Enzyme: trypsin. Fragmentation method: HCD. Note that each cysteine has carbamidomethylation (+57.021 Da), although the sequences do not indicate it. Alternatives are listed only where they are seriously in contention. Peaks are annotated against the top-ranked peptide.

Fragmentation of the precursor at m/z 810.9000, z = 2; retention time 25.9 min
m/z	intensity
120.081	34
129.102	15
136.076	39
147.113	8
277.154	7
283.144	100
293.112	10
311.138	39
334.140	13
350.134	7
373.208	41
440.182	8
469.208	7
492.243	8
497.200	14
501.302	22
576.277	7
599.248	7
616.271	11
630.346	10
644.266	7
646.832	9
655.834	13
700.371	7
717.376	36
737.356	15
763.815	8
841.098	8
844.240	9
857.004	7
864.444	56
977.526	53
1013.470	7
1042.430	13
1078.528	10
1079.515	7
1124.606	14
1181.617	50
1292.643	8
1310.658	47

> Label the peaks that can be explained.
147.113 y(1) +K | 373.208 y(3) +PE | 501.302 y(4) +K | 630.346 y(5) +E | 717.376 y(6) +S | 864.444 y(7) +F | 977.526 y(8) +L | 1124.606 y(9) +F | 1181.617 y(10) +G | 1310.658 y(11) +Q(+0.98) | 655.834 y(11)²⁺ | 311.138 b(2) +FY | 440.182 b(3) +Q(+0.98) | 497.200 b(4) +G | 644.266 b(5) +F | 129.102 y(1)-H2O | 1292.643 y(11)-H2O | 646.832 y(11)-H2O²⁺ | 283.144 a(2) | 469.208 a(4) | 616.271 a(5) | 293.112 int YQ(+0.98) | 334.140 int Q(+0.98)GF | 350.134 int YQ(+0.98)G | 492.243 int FSEK | 120.081 imm. F | 136.076 imm. Y

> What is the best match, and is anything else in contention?
FYQ(+0.98)GFLFSEKPEK
How sure: 0.99

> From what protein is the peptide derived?
DNA-dependent protein kinase catalytic subunit (PRKDC, P78527), residues 1961 to 1973.

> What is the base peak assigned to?
That's a(2) at m/z 283.144, in other words the first 2 residues (FY), charge 1+, minus CO.

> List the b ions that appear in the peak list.
b2, b3, b4 and b5.